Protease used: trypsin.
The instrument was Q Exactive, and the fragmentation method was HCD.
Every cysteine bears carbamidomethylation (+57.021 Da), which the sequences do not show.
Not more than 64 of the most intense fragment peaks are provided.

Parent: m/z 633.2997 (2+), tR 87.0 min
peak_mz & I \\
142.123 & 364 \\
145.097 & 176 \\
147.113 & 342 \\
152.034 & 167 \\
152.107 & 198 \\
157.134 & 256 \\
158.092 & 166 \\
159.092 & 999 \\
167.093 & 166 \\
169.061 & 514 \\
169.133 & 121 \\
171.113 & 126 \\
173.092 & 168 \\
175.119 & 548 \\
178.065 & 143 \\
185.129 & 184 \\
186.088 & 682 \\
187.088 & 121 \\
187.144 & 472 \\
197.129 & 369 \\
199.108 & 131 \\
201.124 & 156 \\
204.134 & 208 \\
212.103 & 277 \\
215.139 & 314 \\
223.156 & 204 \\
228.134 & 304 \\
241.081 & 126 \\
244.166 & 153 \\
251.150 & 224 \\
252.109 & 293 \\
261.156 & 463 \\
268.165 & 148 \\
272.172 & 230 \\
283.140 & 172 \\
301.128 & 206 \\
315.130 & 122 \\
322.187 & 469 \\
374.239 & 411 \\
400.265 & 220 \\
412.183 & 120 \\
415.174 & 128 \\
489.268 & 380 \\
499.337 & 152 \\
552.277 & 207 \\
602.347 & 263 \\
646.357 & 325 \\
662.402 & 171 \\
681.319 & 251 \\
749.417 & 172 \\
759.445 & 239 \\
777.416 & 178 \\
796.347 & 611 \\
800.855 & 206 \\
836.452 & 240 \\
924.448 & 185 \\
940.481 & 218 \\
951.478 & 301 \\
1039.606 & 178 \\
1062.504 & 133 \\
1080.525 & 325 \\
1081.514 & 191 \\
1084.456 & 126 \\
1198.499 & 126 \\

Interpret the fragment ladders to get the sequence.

The neutral mass is 1264.585 Da for the 2+ precursor at m/z 633.2997.

Reading the y ions from the C-terminus, with water plus a proton (19.018) as the start:
y1 147.113: +128.095 = K
y2 204.134: +57.021 = G
y3 261.156: +57.022 = G
y4 374.239: +113.083 = L/I
y5 489.268: +115.029 = D
y6 602.347: +113.079 = L/I
y7 749.417: +147.070 = F
y8 836.452: +87.035 = S
y9 951.478: +115.026 = D
y10 1080.525: +129.047 = E
Last y -> MH+ (whole peptide): 185.07 = a gap, perhaps A + N, or G + Q

b ladder as read from the N-terminus, with a proton (1.007) as the base:
b2 186.088: +185.081 = a gap, perhaps A + N, or G + Q
b3 315.130: +129.042 = E

From these steps alone: (185.081 Da)EDSFLDLGGK. L is written for L/I.

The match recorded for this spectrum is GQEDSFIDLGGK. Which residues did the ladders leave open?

The gap of 185.081 is GQ, calculated 185.080.
The peptide's calculated mass is 1264.594 Da.

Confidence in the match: 0.90
Labelled peaks:
ion	m/z
b2	186.088
b2-NH3	169.061
y3	261.156
y4	374.239
y5	489.268
y1	147.113
y10	1080.525
internal LGG	228.134
y9	951.478
y6	602.347
y8	836.452
y2	204.134
y7	749.417
a2	158.092
y10-H2O	1062.504
b3	315.130